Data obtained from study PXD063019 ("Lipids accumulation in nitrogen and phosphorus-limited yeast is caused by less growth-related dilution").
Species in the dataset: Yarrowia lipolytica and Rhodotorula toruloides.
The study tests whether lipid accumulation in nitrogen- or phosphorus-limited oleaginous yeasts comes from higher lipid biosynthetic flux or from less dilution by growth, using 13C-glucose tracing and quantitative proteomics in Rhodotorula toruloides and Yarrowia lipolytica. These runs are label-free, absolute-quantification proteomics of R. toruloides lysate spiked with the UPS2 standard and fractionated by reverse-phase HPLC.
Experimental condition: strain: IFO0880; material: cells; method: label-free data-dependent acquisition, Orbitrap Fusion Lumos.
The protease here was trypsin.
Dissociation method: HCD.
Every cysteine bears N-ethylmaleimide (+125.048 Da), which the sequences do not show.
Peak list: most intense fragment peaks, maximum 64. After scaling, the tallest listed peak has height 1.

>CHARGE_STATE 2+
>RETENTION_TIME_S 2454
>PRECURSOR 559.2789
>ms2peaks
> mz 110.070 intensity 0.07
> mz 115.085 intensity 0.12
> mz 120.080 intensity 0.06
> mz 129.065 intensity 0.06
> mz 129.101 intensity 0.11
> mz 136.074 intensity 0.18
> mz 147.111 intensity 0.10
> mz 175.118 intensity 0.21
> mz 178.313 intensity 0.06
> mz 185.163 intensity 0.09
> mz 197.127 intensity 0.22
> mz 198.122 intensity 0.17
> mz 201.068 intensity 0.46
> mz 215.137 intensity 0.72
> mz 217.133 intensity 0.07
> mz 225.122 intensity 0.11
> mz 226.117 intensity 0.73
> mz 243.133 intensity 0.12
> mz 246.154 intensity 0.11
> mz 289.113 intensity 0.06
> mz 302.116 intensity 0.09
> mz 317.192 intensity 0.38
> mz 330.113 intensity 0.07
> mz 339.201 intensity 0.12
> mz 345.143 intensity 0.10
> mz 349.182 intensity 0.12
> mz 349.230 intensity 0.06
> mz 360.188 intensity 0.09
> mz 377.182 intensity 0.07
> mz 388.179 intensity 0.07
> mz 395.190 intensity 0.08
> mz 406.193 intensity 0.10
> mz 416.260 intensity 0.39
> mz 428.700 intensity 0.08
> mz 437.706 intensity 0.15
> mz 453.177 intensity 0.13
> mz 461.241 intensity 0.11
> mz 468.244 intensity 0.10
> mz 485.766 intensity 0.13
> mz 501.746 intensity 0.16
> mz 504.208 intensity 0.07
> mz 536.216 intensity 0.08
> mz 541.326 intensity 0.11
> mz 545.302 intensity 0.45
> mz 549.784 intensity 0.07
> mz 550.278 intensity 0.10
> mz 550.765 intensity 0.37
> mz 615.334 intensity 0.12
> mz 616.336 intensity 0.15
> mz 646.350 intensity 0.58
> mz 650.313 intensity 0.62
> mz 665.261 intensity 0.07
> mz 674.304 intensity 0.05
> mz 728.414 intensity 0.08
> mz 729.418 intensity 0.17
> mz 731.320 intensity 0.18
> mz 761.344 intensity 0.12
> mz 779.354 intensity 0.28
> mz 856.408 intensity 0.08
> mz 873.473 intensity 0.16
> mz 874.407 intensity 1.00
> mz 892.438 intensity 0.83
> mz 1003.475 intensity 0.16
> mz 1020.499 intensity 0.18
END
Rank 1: PQIEPFSGDK
Reliability: 0.99
Modifications: none
Elemental formula: C50H76N12O17
Monoisotopic mass: 1116.5451 Da
Intensity explained: 36%
Bond coverage: 7 of 9
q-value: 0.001
Precursor neutral mass: 1116.543 Da
Cleavage: one end was not made by the enzyme
Matched peaks:
imm. F	120.080
y1-H2O	129.101
y1	147.111
a2	198.122
b2	226.117
b3	339.201
y4-H2O	388.179
y4	406.193
b4	468.244
y9-H2O(2+)	501.746
PFSGD internal	504.208
precursor-H2O(2+)	550.278
precursor-NH3(2+)	550.765
y6	650.313
y7-H2O	761.344
y7	779.354
b8	856.408
y8	892.438
y9-NH3	1003.475
y9	1020.499